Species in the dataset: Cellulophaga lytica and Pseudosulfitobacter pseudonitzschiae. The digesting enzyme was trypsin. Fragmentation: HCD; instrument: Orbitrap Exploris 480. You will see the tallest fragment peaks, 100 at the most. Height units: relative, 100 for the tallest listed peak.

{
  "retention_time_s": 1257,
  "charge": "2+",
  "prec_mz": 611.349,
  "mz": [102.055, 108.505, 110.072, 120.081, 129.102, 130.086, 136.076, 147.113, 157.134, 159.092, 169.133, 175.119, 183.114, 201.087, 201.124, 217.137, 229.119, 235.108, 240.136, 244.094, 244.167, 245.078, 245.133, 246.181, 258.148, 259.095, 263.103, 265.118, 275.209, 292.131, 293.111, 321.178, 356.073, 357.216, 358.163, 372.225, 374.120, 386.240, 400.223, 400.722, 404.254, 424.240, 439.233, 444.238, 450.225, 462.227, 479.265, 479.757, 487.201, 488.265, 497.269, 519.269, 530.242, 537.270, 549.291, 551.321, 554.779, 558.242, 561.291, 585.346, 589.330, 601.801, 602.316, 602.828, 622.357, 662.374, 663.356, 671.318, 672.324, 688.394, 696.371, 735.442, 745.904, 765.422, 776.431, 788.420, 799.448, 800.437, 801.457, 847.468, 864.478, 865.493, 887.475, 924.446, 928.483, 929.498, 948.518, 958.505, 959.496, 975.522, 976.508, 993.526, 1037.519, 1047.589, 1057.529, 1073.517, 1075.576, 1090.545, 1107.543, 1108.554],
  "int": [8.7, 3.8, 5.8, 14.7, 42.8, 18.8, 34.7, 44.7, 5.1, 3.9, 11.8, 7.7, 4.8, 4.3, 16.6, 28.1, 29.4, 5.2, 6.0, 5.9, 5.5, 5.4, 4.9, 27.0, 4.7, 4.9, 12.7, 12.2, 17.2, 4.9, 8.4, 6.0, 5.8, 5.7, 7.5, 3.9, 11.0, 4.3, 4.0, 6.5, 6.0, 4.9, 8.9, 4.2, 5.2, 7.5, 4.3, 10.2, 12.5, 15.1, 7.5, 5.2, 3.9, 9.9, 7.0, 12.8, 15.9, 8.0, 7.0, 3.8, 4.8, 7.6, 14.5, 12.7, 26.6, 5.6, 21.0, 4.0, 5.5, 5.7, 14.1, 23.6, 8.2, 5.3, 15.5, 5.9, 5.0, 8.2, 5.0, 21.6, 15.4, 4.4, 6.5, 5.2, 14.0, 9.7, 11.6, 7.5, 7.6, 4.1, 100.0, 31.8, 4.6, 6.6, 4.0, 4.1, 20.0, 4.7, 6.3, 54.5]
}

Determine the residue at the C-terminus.
Residue: lysine (K).

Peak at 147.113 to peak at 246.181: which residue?
Taking the difference yields 99.068, in agreement with valine (V), residue mass 99.068.

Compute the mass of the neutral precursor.
1220.683 Da, which is the difference m/z − 1.00728 multiplied by 2.

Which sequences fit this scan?
RLYTEIAEVK [confident, 99%]

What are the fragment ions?
102.06  E immonium
129.10  y1-H2O
130.09  y1-NH3
136.08  Y immonium
147.11  y1
246.18  y2
357.22  y3-H2O
424.24  b7++
479.76  b8-H2O++
602.83  p-NH3++
663.36  b5
688.39  y6
776.43  b6
847.47  b7
948.52  a8
958.51  b8-H2O
959.50  b8-NH3
976.51  b8
1047.59  y9-H2O
1075.58  b9
Probably mixed in: FDASHLVESSK, charge 2, m/z 610.30; its peaks: b2 263.10, y3 321.18, y5 549.29, y6 662.37, b6 671.32